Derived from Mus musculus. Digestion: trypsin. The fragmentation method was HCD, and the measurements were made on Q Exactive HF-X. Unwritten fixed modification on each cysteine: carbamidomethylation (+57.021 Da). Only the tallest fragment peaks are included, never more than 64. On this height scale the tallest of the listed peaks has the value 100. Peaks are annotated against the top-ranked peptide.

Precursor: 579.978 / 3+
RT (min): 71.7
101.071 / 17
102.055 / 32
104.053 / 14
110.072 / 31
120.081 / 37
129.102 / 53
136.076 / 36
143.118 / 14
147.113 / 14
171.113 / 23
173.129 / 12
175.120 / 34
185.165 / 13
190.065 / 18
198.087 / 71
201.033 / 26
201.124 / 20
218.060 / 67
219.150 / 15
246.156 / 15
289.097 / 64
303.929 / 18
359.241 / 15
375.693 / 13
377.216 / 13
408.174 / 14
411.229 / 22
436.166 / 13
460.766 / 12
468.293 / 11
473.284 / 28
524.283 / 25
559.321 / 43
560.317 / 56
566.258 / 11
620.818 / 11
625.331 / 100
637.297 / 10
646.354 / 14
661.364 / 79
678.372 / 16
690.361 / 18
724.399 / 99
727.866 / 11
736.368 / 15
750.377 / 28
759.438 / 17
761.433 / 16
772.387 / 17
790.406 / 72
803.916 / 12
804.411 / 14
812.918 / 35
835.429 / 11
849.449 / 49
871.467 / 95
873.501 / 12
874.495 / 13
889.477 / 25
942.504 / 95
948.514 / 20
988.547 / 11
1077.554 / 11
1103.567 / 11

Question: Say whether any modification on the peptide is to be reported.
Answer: Nope.

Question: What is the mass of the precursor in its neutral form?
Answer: 1736.912 Da, found by subtracting 1.00728 from the m/z and multiplying the difference by 3.

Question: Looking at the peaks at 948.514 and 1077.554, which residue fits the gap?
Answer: gap=129.040; residue=glutamate (E); residue mass=129.043

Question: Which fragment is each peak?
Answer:
imm(E): 102.055
imm(H): 110.072
a2: 143.118
b2: 171.113
y1: 175.120
y2: 246.156
y3: 359.241
b7++: 375.693
y4: 473.284
y5: 560.317
y11++: 620.818
y6: 661.364
y13++: 727.866
b7: 750.377
y7: 790.406
y15-H2O++: 803.916
y15-NH3++: 804.411
y15++: 812.918
b8: 849.449
y8-H2O: 871.467
y8: 889.477
b9: 948.514
y9: 988.547
b10: 1077.554
y10: 1103.567

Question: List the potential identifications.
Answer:
- LGLVDHDVVETSNLAR - 99%

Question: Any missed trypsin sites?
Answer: None.

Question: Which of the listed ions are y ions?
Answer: y1, y2, y3, y4, y5, y6, y7, y8, y9, y10, y11, y13 and y15.